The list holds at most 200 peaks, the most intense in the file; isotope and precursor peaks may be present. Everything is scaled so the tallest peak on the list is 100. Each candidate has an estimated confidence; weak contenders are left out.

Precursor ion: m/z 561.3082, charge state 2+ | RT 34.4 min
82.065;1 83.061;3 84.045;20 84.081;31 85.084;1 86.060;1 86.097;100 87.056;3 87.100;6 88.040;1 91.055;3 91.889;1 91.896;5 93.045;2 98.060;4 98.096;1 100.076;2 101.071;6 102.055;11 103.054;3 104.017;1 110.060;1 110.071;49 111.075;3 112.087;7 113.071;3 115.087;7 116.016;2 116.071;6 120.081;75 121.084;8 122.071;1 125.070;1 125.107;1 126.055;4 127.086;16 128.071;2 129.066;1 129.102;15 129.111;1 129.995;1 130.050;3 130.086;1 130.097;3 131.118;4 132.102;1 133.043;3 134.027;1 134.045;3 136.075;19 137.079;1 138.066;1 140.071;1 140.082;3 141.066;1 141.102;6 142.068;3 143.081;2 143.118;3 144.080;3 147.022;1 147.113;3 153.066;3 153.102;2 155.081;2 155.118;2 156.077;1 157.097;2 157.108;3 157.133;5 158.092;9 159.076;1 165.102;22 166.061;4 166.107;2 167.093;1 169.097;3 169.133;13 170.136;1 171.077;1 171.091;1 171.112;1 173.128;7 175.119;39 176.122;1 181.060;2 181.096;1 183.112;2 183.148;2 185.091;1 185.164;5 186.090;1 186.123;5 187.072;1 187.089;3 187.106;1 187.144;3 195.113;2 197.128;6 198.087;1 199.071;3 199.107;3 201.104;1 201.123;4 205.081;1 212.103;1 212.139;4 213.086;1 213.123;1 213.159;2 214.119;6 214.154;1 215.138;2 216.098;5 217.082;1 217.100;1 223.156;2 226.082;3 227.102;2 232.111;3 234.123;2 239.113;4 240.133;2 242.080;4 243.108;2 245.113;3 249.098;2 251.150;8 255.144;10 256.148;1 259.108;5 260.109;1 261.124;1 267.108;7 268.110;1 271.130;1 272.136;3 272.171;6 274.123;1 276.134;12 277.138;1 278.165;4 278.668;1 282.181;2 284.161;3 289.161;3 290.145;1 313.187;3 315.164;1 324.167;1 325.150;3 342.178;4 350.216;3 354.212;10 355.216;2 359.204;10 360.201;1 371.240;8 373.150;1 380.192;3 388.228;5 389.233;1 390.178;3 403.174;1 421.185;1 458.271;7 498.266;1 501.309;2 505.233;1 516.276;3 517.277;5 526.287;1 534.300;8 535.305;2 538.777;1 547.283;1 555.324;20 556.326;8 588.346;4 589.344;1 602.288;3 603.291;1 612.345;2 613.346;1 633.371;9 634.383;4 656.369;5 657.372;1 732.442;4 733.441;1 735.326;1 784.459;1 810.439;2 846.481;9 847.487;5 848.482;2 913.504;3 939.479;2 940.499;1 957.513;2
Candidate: FQNVVYPVR
Reliability: 0.98
Formula: C53H80N14O13 | Calculated monoisotopic mass: 1120.6029 Da | Share of listed intensity explained: 30% | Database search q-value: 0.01 | Organism: Vicugna pacos
Fragment matches: 175.119 = y1, 371.240 = y3, 534.300 = y4, 633.371 = y5, 732.442 = y6, 846.481 = y7, 276.134 = b2, 390.178 = b3, 157.108 = y1-H2O, 158.092 = y1-NH3, 354.212 = y3-NH3, 517.277 = y4-NH3, 957.513 = y8-NH3, 259.108 = b2-NH3, 373.150 = b3-NH3, 313.187 = int NVV, 342.178 = int QNV, 84.045 = imm Q-NH3, 87.056 = imm N, 101.071 = imm Q, 112.087 = imm R-NH3, 120.081 = imm F, 136.075 = imm Y, 121.084 = imm F isotope, 137.079 = imm Y isotope, 176.122 = y1 isotope, 260.109 = b2-NH3 isotope, 277.138 = b2 isotope, 355.216 = y3-NH3 isotope, 535.305 = y4 isotope, 733.441 = y6 isotope, 847.487 = y7 isotope

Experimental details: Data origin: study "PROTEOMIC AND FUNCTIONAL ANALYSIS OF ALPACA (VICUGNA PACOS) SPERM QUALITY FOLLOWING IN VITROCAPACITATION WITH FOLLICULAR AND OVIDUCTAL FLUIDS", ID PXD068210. The sample comes from Vicugna pacos. The study asks how follicular fluid and oviductal fluid from the peri-ovulatory female tract shape alpaca sperm capacitation. Pooled sperm were incubated in Fert-TALP alone or with 20% follicular or oviductal fluid, and sperm function and proteomes were compared. The fluids themselves were also profiled. The runs here are duplicate injections of pooled follicular fluid. Fluids centrifuged and filtered; 20 µg protein run into 10% SDS-PAGE, Coomassie stained, lane excised, reduced, alkylated, trypsin in-gel digested, Zip-Tip C18 desalted; nanoLC (EASY-nLC 1000) on Q Exactive, data-dependent MS/MS. Conditions of this sample: material: follicular fluid; time: preovulatory (7-9 mm follicles). Proteolysis was carried out with trypsin. Spectra were acquired by HCD fragmentation; the instrument was Q Exactive.